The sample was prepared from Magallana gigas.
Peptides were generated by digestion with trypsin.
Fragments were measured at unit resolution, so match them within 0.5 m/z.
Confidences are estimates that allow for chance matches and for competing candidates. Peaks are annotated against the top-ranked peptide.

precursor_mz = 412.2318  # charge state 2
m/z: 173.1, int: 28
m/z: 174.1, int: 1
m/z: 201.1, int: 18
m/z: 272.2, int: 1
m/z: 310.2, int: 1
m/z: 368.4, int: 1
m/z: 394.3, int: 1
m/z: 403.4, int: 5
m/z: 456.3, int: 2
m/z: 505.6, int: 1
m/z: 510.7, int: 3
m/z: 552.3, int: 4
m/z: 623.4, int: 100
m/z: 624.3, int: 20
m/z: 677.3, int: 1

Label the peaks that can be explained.
173.1 -> a2, 201.1 -> b2, 272.2 -> b3, 310.2 -> y2, 403.4 -> precursor-H2O++, 552.3 -> y4, 623.4 -> y5, 624.3 -> y5 M+1, 677.3 -> b6

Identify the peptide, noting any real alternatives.
SIAELYK 90% / VTAELYK 5%